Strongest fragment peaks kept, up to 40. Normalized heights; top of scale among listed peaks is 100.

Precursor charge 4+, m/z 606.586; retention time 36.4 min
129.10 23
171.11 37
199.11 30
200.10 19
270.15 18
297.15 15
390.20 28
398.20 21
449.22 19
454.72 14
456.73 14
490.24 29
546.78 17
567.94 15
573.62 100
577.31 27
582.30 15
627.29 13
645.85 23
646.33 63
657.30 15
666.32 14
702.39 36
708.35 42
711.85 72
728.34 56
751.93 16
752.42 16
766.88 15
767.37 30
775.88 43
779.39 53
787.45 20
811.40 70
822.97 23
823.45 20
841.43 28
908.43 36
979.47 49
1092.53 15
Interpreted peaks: y12++ at 645.85 | y13++ at 702.39 | y14++ at 751.93 | y15++ at 787.45 | y16++ at 822.97 | b6 at 666.32 | b7 at 779.39 | b7++ at 390.20 | y1-H2O at 129.10 | b4-NH3 at 449.22
Call: KHAEEALAAVLESIKEGVKESGK (highly likely, 90%)
Monoisotopic mass: 2422.3068 Da; Bonds covered: 6 of 22; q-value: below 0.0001; Species: Akkermansia muciniphila; Order not shown by the fragments: K1-A6, E12-K23
Probably co-isolated: TPAQMGAALAEAMKNKGM/3 at m/z 607.30, with b2 at 199.11 | b3 at 270.15 | b4 at 398.20 | y5 at 577.31 | b7 at 657.30 | y6 at 708.35 | b8 at 728.34 | b9 at 841.43 | y8 at 908.43 | y9 at 979.47

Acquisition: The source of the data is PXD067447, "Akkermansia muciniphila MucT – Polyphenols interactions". The origin of the sample is Akkermansia muciniphila ATCC BAA-835. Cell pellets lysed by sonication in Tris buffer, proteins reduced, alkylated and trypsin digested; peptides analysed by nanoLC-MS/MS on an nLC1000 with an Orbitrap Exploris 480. Sample details: strain: MucT (ATCC BAA-835); material: cells; medium: basal medium; treatment: vehicle control; time: 21 h. Enzyme: trypsin. Data were collected with HCD fragmentation on Orbitrap Exploris 480.